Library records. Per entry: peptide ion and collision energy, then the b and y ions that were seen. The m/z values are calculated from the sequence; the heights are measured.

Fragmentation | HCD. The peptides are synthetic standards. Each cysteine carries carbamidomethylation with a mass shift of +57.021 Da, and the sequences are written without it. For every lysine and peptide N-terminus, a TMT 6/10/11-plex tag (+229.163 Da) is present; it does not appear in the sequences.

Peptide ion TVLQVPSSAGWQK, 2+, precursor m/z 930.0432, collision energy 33
331.218 25 b1
376.276 23 y1
430.286 39 b2
504.334 18 y2
543.370 36 b3
545.298 3 y8(2+)
594.832 1 y9(2+)
671.429 95 b4
690.414 6 y3
747.435 15 y4
770.497 74 b5
818.472 7 y5
905.504 6 y6
954.582 2 b7
992.536 6 y7
1041.614 2 b8
1089.589 100 y8
1112.651 3 b9
1169.673 2 b10
1188.657 17 y9
1316.716 9 y10
1355.752 2 b11
1429.800 9 y11
1483.811 2 b12
1528.869 3 y12

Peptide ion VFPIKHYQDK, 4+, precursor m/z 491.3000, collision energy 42
329.239 38 b1
376.276 67 y1
394.258 3 b6(3+)
460.245 4 y5(2+)
476.307 69 b2
491.299 63 b8(3+)
496.298 3 y8(3+)
522.354 100 b5(2+)
573.360 4 b3
590.884 17 b6(2+)
619.361 29 y3
638.874 5 y6(2+)
672.416 1 b7(2+)
686.444 7 b4
695.416 2 y7(2+)
743.943 3 y8(2+)
782.425 15 y4
919.484 3 y5

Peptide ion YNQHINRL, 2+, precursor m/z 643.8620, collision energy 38
132.102 5 y1
288.203 9 y2
386.701 29 b4(2+)
393.234 15 b1
402.246 16 y3
443.243 11 b5(2+)
500.264 13 b6(2+)
507.276 7 b2
515.330 11 y4
578.315 78 b7(2+)
635.335 100 b3
652.389 12 y5
772.394 38 b4
780.448 7 y6
885.478 16 b5
894.490 20 y7

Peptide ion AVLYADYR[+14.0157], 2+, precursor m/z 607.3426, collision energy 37
189.135 13 y1
301.207 18 b1
352.198 100 y2
400.276 20 b2
513.360 17 b3
676.423 10 b4
701.325 2 y5
747.460 5 b5
814.409 3 y6
862.487 31 b6
913.478 3 y7

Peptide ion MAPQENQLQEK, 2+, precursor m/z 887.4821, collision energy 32
361.211 59 b1
376.276 33 y1
432.248 100 b2
505.318 26 y2
529.301 3 b3
633.377 27 y3
657.359 9 b4
671.862 22 y9(2+)
707.380 10 y10(2+)
746.461 20 y4
786.402 16 b5
874.520 10 y5
900.445 8 b6
988.562 20 y6
1028.503 15 b7
1117.605 13 y7
1141.587 14 b8
1245.664 6 y8
1269.646 13 b9
1342.716 80 y9
1398.688 13 b10
1413.754 28 y10

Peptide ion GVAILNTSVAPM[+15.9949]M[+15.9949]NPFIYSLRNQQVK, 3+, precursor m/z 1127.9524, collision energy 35
287.192 25 b1
376.276 88 y1
386.260 50 b2
457.297 100 b3
475.344 12 y2
570.381 88 b4
683.465 62 b5
797.508 50 b6
845.504 12 y5
861.499 38 y12(2+)
898.556 25 b7
918.520 12 y13(2+)
985.588 50 b8
1084.656 50 b9
1155.693 100 b10
1364.785 25 y9
1721.990 12 y12